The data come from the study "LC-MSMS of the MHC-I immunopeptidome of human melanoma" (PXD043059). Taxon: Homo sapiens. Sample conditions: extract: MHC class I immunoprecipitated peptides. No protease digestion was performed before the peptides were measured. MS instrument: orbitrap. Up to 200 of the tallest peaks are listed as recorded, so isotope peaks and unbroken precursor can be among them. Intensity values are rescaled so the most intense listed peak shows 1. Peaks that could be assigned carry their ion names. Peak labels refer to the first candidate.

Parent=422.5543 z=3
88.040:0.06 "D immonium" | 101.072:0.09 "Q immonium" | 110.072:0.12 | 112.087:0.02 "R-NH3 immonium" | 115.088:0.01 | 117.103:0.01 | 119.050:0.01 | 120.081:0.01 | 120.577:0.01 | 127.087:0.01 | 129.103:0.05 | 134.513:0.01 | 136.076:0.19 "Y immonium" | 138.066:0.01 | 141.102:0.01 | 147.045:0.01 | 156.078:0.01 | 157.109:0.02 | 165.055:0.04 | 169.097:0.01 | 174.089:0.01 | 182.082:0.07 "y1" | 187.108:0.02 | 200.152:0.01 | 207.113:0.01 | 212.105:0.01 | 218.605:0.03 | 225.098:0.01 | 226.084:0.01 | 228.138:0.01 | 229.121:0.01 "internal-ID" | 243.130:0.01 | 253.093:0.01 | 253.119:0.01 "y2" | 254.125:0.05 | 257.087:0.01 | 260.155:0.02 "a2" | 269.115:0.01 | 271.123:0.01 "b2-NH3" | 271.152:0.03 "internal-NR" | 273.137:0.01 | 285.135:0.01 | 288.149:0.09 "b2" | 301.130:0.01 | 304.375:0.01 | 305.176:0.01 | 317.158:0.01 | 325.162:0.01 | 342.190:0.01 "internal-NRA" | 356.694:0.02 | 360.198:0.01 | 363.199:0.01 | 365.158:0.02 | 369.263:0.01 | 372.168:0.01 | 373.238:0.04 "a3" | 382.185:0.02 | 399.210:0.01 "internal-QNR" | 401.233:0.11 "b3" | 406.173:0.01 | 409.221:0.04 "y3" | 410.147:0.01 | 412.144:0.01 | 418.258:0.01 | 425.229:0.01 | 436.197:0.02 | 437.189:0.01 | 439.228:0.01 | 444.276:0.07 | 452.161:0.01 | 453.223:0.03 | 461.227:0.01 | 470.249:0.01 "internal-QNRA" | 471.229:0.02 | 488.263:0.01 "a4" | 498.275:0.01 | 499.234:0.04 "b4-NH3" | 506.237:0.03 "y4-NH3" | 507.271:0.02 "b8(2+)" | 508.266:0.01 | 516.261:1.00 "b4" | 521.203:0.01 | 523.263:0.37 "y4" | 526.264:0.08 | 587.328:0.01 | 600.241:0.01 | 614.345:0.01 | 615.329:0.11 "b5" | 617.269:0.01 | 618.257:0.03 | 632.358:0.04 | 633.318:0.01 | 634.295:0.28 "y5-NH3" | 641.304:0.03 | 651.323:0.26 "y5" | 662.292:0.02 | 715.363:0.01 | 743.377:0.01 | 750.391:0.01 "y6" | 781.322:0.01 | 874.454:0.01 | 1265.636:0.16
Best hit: RMIDVQNRAY - firm, 99%
PTMs: none
Matched intensity: 70%
Bond coverage: 8 of 9
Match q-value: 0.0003
From protein: GDP-L-fucose synthase (GFUS, Q13630)
Position in protein: 148-157
Species: Homo sapiens
Order not fixed by the main ion series: R1-M2